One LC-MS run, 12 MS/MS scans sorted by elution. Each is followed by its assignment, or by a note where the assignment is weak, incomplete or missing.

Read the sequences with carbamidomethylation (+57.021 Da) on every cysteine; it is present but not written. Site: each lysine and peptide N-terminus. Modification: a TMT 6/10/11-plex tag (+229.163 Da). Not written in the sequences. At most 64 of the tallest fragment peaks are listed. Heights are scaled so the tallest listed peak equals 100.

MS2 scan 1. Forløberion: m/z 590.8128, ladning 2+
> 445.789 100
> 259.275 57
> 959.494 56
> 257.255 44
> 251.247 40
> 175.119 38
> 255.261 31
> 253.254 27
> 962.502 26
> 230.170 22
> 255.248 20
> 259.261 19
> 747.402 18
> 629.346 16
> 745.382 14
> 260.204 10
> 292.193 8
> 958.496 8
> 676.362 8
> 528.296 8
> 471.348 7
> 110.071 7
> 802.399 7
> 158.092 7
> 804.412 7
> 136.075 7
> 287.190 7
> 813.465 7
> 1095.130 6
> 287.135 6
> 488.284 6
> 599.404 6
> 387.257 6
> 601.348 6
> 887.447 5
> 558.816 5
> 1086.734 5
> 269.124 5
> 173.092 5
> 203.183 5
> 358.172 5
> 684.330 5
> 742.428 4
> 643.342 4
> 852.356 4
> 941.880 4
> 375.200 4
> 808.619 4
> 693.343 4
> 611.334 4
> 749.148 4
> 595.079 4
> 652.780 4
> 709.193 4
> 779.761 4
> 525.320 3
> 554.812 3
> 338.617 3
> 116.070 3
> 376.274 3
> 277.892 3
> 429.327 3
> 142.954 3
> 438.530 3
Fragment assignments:
y1+: 175.119
y3+: 375.200
y4+: 488.284
y6+: 676.362
y7+: 747.402
b1+: 287.190
b5+: 693.343
y1-NH3+: 158.092
y2-NH3+: 287.135
y3-NH3+: 358.172
b4-CH4SO+: 528.296
b5-CH4SO+: 629.346
b6-CH4SO+: 742.428
b7-CH4SO+: 813.465
parent-CH4SO++: 558.816
intact tag: 230.170
Candidates, best first:
1. GM(ox)ASTLAER 80%

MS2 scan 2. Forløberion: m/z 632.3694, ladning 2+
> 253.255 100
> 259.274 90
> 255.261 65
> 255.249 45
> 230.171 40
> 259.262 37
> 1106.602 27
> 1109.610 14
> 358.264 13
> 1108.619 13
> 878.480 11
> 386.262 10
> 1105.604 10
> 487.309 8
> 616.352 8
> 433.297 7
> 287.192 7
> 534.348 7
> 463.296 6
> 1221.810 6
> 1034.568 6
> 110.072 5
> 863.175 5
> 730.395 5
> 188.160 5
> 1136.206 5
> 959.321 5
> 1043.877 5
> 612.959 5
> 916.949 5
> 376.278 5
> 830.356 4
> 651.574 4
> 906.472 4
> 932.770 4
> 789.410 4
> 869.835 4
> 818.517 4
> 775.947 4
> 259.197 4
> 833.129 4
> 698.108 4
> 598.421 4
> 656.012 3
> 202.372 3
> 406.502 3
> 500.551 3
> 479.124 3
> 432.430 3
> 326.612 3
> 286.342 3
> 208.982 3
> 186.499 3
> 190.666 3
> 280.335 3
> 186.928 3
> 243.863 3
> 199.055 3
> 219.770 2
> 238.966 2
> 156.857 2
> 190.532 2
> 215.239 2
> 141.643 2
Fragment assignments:
y1+: 376.278
y2+: 433.297
y3+: 534.348
y6+: 878.480
b1+: 287.192
b2+: 386.262
b3+: 487.309
b4+: 616.352
b5+: 730.395
a1+: 259.197
a2+: 358.264
intact tag: 230.171
Candidates, best first:
1. GVTENTGK 90%
Precursor mass error: +0.5 ppm
Backbone bonds with an ion: 7 of 7
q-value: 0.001
Source protein: Huntingtin interacting protein 1 (MGAL_10B016943, A0A8B6DSU3)

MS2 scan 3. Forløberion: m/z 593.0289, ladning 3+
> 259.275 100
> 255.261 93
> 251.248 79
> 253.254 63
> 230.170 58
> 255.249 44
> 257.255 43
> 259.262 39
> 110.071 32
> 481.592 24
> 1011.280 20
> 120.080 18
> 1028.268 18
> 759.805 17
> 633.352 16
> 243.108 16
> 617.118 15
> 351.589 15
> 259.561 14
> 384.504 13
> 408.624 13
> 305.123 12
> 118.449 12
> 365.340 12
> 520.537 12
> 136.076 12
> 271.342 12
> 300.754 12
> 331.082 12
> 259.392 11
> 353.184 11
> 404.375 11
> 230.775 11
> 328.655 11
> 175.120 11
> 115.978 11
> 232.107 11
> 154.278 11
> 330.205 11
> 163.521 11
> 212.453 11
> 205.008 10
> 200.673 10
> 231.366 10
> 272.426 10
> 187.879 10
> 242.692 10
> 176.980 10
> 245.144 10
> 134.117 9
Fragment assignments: no assignments
Candidates, best first: no confident match

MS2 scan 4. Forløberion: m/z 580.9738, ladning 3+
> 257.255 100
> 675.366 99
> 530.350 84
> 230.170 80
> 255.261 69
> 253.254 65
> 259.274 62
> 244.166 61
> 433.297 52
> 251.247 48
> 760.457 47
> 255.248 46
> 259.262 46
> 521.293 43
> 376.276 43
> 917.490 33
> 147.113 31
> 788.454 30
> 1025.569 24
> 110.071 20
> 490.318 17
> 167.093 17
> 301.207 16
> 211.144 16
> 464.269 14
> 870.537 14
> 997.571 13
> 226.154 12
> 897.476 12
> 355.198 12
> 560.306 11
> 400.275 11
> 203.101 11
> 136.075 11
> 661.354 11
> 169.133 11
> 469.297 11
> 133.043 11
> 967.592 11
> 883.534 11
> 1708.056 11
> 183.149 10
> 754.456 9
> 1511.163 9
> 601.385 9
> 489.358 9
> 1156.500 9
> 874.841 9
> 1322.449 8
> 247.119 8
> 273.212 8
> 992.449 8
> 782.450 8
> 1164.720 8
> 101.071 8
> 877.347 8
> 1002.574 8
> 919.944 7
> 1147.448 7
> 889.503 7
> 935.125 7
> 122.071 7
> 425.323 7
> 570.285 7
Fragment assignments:
y1+: 376.276
y2+: 490.318
b1+: 301.207
b2+: 400.275
b3+: 560.306
b4+: 661.354
a1+: 273.212
imm C(cam): 133.043
intact tag: 230.170
Candidates, best first:
1. AVCTCTETVNK 90%
Precursor mass error: +2.5 ppm
Backbone bonds with an ion: 6 of 10
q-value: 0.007
Source protein: Uncharacterized protein (AM593_03328, A0A3L5TSG4)

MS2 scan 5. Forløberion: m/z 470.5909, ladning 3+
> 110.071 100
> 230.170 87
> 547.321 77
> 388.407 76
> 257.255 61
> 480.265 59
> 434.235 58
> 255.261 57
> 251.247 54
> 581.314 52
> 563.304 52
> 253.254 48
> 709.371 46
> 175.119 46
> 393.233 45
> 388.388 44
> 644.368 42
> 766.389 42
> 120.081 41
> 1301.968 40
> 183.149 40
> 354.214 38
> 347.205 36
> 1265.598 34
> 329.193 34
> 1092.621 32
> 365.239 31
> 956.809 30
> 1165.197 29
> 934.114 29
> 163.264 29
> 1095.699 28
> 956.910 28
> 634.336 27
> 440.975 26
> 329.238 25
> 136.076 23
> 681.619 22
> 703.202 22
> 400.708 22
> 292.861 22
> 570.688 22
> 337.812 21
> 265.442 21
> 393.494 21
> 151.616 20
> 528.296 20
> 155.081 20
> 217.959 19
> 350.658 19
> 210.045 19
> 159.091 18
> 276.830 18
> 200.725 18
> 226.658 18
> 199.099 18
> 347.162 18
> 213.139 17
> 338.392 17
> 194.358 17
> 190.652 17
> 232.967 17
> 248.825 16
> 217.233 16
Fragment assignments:
y1+: 175.119
y3+: 347.205
y4+: 434.235
y5+: 547.321
y6+: 644.368
b1+: 393.233
b2+: 480.265
b3+: 581.314
b5+: 709.371
b6+: 766.389
y3-H2O+: 329.193
b3-H2O+: 563.304
b4-H2O+: 634.336
a1+: 365.239
imm Y: 136.076
intact tag: 230.170
Candidates, best first:
1. YSTAGGPLSTAR 99%
Precursor mass error: -0.3 ppm
Backbone bonds with an ion: 9 of 11
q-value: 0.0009

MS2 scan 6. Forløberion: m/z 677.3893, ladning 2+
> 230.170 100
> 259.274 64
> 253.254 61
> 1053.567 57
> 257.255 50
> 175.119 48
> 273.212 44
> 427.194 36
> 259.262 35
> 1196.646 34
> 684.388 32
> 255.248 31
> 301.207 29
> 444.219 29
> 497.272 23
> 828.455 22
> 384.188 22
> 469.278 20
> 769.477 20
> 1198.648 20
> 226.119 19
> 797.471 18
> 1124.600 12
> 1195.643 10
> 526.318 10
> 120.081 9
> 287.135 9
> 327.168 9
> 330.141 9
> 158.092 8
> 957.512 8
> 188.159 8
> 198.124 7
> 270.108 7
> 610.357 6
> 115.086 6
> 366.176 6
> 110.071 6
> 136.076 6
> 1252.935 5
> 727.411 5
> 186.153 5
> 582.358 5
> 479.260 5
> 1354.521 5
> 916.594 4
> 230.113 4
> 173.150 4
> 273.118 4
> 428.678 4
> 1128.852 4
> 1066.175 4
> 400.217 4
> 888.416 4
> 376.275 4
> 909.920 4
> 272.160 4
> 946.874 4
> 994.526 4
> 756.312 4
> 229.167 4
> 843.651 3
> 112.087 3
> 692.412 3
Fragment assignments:
y1+: 175.119
y4+: 444.219
y7+: 727.411
y8+: 828.455
y10+: 1053.567
b1+: 301.207
b3+: 526.318
b5+: 684.388
b6+: 797.471
y1-NH3+: 158.092
y2-NH3+: 273.118
y3-NH3+: 330.141
y4-NH3+: 427.194
a1+: 273.212
a6+: 769.477
PGD internal: 270.108
TGL internal: 272.160
QTG internal: 287.135
PQT internal: 327.168
PQTG internal: 384.188
QTGL internal: 400.217
PQTGL internal: 497.272
PQTGLI internal: 610.357
imm R-NH3: 112.087
intact tag: 230.170
Candidates, best first:
1. APQTGLIPGDR 99%
Precursor mass error: +1.9 ppm
Backbone bonds with an ion: 7 of 10
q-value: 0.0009
Source protein: Myosin XVIII (MGAL_10B019248, A0A8B6FHP7)

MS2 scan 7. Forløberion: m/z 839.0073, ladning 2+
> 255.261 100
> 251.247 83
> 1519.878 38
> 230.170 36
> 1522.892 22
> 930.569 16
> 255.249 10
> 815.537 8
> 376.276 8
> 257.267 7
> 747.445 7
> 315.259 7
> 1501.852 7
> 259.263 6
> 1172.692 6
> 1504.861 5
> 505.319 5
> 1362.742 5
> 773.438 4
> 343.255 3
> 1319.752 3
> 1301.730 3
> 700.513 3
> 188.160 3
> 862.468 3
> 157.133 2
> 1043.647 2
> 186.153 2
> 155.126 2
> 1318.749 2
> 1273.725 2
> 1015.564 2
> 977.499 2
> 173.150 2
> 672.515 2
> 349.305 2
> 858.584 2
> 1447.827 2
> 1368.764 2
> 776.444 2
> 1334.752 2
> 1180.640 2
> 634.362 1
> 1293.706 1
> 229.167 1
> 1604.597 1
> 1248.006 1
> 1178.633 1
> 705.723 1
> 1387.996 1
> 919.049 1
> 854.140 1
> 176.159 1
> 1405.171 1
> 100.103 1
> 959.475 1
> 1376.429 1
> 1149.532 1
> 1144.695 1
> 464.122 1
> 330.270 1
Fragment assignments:
y1+: 376.276
y2+: 505.319
y3+: 634.362
y4+: 747.445
y5+: 862.468
y6+: 977.499
y7+: 1334.752
b1+: 343.255
b2+: 700.513
b3+: 815.537
b4+: 930.569
b5+: 1043.647
b6+: 1172.692
b7+: 1301.730
a1+: 315.259
a2+: 672.515
a6+: 1144.695
intact tag: 230.170
Candidates, best first:
1. LKDDLEEK 95%
Precursor mass error: +2.1 ppm
Backbone bonds with an ion: 7 of 7
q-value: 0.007
Source protein: Tropomyosin (MGAL_10B038529, A0A8B6F9E9)

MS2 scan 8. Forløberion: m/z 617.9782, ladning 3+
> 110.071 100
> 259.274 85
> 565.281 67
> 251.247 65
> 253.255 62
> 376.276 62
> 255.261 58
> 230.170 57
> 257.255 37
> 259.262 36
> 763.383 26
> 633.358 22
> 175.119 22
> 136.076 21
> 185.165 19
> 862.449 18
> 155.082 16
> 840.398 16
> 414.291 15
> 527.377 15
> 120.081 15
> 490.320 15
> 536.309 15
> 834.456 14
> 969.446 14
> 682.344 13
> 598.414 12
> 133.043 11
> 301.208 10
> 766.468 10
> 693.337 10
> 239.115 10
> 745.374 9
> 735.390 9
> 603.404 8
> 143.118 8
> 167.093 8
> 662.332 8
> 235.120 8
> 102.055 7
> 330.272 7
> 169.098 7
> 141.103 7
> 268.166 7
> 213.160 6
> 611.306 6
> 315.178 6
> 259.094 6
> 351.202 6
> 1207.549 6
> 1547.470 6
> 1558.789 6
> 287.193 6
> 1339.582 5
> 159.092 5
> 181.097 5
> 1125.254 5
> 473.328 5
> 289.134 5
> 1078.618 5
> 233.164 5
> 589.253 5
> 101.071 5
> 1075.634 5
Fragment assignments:
y1+: 376.276
y2+: 536.309
y3+: 633.358
b1+: 301.208
b2+: 414.291
b3+: 527.377
b4+: 598.414
imm E: 102.055
imm C(cam): 133.043
intact tag: 230.170
Candidates, best first:
1. AIIACDGECPCK 90%
Precursor mass error: +1.8 ppm
Backbone bonds with an ion: 7 of 11
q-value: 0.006
Source protein: Agrin (MGAL_10B025405, A0A8B6BVN2)

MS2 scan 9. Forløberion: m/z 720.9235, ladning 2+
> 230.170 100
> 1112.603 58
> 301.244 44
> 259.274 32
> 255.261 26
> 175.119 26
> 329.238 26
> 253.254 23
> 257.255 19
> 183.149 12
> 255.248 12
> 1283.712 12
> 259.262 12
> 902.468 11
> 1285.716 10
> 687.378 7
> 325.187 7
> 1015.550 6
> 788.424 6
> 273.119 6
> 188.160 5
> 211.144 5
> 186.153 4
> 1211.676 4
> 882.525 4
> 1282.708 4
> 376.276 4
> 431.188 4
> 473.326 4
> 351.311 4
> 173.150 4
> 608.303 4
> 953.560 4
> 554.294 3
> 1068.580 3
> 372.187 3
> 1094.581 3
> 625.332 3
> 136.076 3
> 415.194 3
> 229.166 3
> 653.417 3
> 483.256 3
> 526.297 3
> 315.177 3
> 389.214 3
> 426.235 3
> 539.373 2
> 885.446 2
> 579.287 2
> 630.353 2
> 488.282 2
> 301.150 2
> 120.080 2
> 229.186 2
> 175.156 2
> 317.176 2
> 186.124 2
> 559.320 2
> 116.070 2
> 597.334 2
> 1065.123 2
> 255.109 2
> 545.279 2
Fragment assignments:
y1+: 175.119
y3+: 389.214
y4+: 488.282
y5+: 559.320
y6+: 630.353
y7+: 687.378
y8+: 788.424
y9+: 902.468
y10+: 1015.550
y11+: 1112.603
b1+: 329.238
b3+: 539.373
b4+: 653.417
b7+: 882.525
b8+: 953.560
y2-NH3+: 273.119
y3-NH3+: 372.187
y9-NH3+: 885.446
a1+: 301.244
TGAA internal: 301.150
PIN internal: 325.187
PINT internal: 426.235
PINTG internal: 483.256
PINTGA internal: 554.294
intact tag: 230.170
Candidates, best first:
1. VPINTGAAVVDR 99%
Precursor mass error: +1.8 ppm
Backbone bonds with an ion: 10 of 11
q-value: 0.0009

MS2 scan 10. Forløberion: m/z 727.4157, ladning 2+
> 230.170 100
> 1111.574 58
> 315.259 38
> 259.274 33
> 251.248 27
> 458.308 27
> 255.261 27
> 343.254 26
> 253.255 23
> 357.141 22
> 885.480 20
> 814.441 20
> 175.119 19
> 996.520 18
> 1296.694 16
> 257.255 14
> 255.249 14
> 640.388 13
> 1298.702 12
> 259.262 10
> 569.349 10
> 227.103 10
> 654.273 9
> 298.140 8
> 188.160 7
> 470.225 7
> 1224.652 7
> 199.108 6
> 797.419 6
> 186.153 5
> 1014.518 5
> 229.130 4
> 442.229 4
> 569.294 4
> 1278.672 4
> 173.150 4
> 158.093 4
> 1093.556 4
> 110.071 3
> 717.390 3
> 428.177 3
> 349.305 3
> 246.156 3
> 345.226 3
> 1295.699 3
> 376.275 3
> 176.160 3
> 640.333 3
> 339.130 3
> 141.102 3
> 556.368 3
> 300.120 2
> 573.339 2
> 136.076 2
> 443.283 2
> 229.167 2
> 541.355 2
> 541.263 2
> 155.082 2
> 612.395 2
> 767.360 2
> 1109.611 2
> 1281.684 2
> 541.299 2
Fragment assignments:
y1+: 175.119
y2+: 246.156
y3+: 345.226
y4+: 458.308
y5+: 573.339
y7+: 717.390
y8+: 814.441
y9+: 885.480
y10+: 1014.518
y11+: 1111.574
b1+: 343.254
b3+: 569.349
b4+: 640.388
b8+: 996.520
b9+: 1109.611
y1-NH3+: 158.093
y2-NH3+: 229.130
y8-NH3+: 797.419
y11-H2O+: 1093.556
a1+: 315.259
a3+: 541.355
a4+: 612.395
PG internal: 155.082
PE-CO internal: 199.108
PE internal: 227.103
PEA internal: 298.140
PGSD internal: 357.141
PGSDI internal: 470.225
PGSDIV internal: 569.294
intact tag: 230.170
Candidates, best first:
1. LPEAPGSDIVAR 99%
Precursor mass error: +2.0 ppm
Backbone bonds with an ion: 10 of 11
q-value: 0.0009

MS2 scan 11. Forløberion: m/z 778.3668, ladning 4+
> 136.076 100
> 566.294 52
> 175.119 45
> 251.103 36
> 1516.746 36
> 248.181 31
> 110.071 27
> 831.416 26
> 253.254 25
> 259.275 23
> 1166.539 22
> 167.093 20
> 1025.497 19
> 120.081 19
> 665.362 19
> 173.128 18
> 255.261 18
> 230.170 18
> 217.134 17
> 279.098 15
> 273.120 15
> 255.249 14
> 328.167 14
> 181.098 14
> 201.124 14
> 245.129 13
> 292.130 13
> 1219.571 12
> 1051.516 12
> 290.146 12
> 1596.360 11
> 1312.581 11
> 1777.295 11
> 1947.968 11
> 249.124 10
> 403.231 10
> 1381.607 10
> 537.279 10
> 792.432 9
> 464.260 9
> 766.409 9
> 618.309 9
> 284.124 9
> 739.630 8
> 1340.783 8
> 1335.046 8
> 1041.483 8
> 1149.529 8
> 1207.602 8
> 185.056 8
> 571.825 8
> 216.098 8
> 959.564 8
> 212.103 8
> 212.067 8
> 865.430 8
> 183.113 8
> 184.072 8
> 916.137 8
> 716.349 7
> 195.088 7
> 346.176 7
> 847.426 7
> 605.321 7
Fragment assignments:
y1+: 175.119
y2+: 290.146
y3+: 403.231
y4+: 566.294
y5+: 665.362
y6+: 766.409
y10+: 1051.516
y11+: 1166.539
b9+: 1312.581
y2-NH3+: 273.120
b10-H2O+: 1381.607
TPF-H2O internal: 328.167
TPF internal: 346.176
imm H: 110.071
imm F: 120.081
imm Y: 136.076
intact tag: 230.170
Candidates, best first:
1. DYYGHCTSVSTPFTVDGGGNTVYLDR 90%
Precursor mass error: +2.9 ppm
Backbone bonds with an ion: 9 of 25
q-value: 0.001
Source protein: Uncharacterized protein (MGAL_10B030133, A0A8B6GHG6)

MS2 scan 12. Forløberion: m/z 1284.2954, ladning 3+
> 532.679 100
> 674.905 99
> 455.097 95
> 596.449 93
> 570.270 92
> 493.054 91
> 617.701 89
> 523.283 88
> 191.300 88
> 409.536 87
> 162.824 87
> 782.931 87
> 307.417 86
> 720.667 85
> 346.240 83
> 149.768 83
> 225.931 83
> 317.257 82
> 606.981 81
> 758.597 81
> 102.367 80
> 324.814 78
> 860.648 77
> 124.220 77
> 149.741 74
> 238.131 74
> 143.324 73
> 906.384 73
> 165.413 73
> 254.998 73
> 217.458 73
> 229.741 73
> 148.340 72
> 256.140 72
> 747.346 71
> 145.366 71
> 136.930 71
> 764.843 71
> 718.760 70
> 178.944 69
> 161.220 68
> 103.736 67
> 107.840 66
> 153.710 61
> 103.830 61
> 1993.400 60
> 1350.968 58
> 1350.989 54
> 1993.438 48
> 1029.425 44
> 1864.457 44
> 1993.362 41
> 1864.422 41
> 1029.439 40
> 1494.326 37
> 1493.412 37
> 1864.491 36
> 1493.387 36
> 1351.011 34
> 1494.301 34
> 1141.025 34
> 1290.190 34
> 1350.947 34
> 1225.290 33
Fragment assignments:
y7++: 674.905
Candidates, best first:
1. MSVDSDPDMFSSQTTVASNWSKDERSQK 60%
2. DQMPSTKDNHDNLVCNKCFQNGHTFR 15%

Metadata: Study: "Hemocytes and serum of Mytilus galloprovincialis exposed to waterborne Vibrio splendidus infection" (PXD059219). organism=Mytilus galloprovincialis. The protease here was trypsin. The instrument was LTQ Orbitrap Elite.